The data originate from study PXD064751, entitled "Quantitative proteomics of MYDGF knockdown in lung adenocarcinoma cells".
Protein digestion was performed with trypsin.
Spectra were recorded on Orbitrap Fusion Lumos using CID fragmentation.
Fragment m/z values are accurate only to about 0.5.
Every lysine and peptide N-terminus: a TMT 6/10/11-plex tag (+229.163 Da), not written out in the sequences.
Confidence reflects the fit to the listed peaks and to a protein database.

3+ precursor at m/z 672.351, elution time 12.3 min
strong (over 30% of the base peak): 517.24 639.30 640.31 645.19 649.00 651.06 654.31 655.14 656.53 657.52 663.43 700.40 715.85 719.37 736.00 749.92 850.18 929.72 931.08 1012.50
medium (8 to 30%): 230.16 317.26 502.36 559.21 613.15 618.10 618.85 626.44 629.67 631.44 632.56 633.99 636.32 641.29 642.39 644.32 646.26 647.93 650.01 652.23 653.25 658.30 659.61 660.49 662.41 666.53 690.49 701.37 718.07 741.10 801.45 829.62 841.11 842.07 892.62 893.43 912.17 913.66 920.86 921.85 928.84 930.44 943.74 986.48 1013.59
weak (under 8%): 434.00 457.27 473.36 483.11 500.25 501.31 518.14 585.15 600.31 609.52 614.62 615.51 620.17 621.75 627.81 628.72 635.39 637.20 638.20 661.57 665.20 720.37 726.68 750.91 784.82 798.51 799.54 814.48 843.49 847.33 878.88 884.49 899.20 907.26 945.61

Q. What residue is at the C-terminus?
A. Arginine (R)

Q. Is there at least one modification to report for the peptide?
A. Yes, list dioxidation on W4.

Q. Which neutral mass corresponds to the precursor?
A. 2014.031 Da, from (m/z − 1.00728) × 3.

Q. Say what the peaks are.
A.
517.24 → y5+
1012.50 → y10+
649.00 → y12++ +QR
850.18 → y15++ +PSW(diox)
317.26 → b1+ +S
719.37 → b4+ +PSW(diox)
847.33 → b5+ +Q
502.36 → b6++ +R
700.40 → b10++
749.92 → b11++ +V
798.51 → b12++ +P
842.07 → b13++ +S
892.62 → b14++ +T
920.86 → b15++ +G
986.48 → b6-NH3+
741.10 → b11-H2O++
912.17 → b15-H2O++
473.36 → a3+
801.45 → y8+ or y14++
666.53 → precursor-H2O+++
518.14 → y5+ iso1
720.37 → b4+ iso1
1013.59 → y10+ iso1

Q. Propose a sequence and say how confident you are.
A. SPSW(diox)QRPNQGVPSTGR
Confidence: 0.90

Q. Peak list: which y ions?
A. y5, y10, y12 and y15.

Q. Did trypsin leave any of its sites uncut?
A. No missed sites.

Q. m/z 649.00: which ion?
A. The peak at m/z 649.00 is y12++: the last 12 residues (QRPNQGVPSTGR), charge 2+.